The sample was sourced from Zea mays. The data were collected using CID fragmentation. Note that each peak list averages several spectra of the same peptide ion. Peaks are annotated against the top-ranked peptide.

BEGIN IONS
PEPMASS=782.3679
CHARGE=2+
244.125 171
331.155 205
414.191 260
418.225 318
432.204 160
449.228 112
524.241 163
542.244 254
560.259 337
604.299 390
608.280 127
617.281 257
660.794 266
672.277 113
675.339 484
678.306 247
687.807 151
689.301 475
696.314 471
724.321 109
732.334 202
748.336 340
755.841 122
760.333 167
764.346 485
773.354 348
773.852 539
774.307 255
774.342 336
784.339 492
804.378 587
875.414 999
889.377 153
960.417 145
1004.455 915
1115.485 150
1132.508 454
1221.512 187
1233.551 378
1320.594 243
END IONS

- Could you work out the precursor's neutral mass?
  1562.721 Da, i.e. (m/z − 1.00728) × 2.

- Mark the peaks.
    244.125 b(3)
  331.155 b(4)
  414.191 b(5)-H2O
  418.225 y(4)
  432.204 b(5)
  542.244 b(6)-H2O
  560.259 b(6)
  604.299 y(5)
  608.280 y(11)-H2O++
  617.281 y(11)++
  660.794 y(12)++
  672.277 b(7)-NH3
  675.339 y(6)
  687.807 y(13)-NH3++
  689.301 b(7)
  696.314 y(13)++
  732.334 a(8)
  760.333 b(8)
  773.354 precursor-H2O++
  773.852 precursor-NH3++
  774.342 precursor-NH3++ iso1
  804.378 y(7)
  875.414 y(8)
  889.377 b(9)
  960.417 b(10)
  1004.455 y(9)
  1115.485 y(10)-NH3
  1132.508 y(10)
  1233.551 y(11)
  1320.594 y(12)

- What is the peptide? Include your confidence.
  * TAASTQEAEAWEAAK (prob. 99%)

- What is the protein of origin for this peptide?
  Protein TAB2 homolog, chloroplastic (TAB2, B4FTR7), residues 342 to 356.